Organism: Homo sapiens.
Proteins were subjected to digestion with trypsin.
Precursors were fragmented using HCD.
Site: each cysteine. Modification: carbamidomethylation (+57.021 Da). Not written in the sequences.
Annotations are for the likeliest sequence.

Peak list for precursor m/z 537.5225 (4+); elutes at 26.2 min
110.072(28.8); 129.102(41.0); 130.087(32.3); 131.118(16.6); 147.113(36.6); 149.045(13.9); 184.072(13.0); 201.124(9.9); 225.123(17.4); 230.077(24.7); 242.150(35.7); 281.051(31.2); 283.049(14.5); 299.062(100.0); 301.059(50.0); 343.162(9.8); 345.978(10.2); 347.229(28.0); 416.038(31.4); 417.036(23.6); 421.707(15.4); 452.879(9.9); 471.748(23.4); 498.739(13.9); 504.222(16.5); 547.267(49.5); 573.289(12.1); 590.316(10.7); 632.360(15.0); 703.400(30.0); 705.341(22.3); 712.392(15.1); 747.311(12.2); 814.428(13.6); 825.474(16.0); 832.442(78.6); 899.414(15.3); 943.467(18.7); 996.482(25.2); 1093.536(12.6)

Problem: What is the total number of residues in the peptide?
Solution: 19 residues long.

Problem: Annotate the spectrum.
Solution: 147.113 = y1, 347.229 = y3, 590.316 = y5, 705.341 = y6, 421.707 = y7++, 899.414 = y8, 996.482 = y9, 498.739 = y9++, 1093.536 = y10, 547.267 = y10++, 230.077 = b2, 343.162 = b3, 129.102 = y1-H2O, 130.087 = y1-NH3, 573.289 = y5-NH3, 504.222 = int PPGHD, 110.072 = H immonium

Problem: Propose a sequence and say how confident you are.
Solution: NDLKRPMQAPPGHDQDSLK (99%)

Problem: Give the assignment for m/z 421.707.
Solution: Identity of m/z 421.707: y7++ - the last 7 residues (HDQDSLK), charge 2+.

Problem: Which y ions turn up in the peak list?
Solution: y1, y3, y5, y6, y7, y8, y9 and y10.